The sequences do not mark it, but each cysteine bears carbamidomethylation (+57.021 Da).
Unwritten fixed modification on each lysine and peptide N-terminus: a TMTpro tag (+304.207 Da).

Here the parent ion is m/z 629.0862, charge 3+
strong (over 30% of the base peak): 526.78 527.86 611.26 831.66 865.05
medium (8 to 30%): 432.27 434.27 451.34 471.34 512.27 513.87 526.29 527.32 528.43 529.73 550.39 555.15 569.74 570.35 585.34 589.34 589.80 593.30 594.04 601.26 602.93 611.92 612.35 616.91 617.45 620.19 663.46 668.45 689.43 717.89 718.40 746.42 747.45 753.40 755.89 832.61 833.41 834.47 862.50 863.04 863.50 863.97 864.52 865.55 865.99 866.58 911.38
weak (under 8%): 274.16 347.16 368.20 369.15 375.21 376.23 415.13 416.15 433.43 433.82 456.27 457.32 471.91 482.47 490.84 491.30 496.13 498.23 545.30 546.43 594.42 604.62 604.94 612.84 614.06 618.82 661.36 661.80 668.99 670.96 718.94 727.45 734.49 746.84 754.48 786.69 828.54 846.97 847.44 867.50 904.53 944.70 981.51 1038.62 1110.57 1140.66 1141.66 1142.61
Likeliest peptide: KGFLPAIVK
ID confidence: 60%
Lower-ranked matches: KGFLPALVK, 35%
These differ only by I and L, which have the same mass.
Fragment ions under the best match: y1-NH3 (434.27), y1 (451.34), b3++ (471.34), b4++ (527.86), y7++ (546.43), y2 (550.39), b6-H2O++ (602.93), b6++ (611.92), y3 (663.46), b7++ (668.45), b8++ (718.40), y4 (734.49), y5 (831.66), y5 iso1 (832.61), y6 (944.70)

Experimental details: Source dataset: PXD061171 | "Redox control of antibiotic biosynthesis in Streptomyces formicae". The sample under study is from Streptomyces formicae. Protein digestion was performed with trypsin. The measurements used Orbitrap Eclipse as the mass spectrometer and CID for fragmentation. Fragment masses are of low resolution, good to about 0.5 m/z.